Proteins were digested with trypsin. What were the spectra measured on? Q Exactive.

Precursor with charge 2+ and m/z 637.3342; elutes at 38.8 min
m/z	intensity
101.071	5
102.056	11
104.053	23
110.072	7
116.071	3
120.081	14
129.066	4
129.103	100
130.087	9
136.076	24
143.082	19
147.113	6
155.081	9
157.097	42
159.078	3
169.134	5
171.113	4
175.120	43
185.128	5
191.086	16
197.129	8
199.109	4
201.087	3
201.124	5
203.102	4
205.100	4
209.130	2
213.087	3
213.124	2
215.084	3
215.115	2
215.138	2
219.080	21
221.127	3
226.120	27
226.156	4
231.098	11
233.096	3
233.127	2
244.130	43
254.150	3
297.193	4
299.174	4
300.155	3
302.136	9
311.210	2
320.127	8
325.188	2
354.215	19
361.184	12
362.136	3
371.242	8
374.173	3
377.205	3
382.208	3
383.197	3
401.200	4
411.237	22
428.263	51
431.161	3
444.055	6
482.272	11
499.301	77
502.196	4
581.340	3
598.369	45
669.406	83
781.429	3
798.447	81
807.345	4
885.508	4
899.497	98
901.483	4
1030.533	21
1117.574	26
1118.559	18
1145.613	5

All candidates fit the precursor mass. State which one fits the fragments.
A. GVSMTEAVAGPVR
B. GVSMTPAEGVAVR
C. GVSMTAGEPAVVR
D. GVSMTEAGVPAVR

Select A (GVSMTEAVAGPVR). How many b and y ions does each candidate match? 12 for A, 7 for B, 7 for C and 9 for D.

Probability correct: 0.99
Marked peaks: 101.071 [internal AG-CO] | 102.056 [immonium E] | 104.053 [immonium M] | 129.066 [internal AG] | 129.103 [a(2)] | 155.081 [internal GP] | 157.097 [b(2)] | 169.134 [internal PV-CO] | 171.113 [internal AV] | 175.120 [y(1)] | 191.086 [internal SM-CO] | 197.129 [internal PV] | 201.087 [internal EA] | 203.102 [internal TE-CO] | 205.100 [internal MT-CO] | 213.087 [internal TE-H2O] | 215.084 [internal MT-H2O] | 219.080 [internal SM] | 226.120 [b(3)-H2O] | 231.098 [internal TE] | 233.096 [internal MT] | 244.130 [b(3)] | 254.150 [internal GPV] | 299.174 [internal AVAG] | 300.155 [internal EAV] | 302.136 [internal TEA] | 320.127 [internal SMT] | 325.188 [internal VAGP] | 354.215 [y(3)-NH3] | 371.242 [y(3)] | 411.237 [y(4)-NH3] | 428.263 [y(4)] | 482.272 [y(5)-NH3] | 499.301 [y(5)] | 581.340 [y(6)-NH3] | 598.369 [y(6)] | 669.406 [y(7)] | 781.429 [y(8)-NH3] | 798.447 [y(8)] | 899.497 [y(9)] | 1030.533 [y(10)] | 1117.574 [y(11)]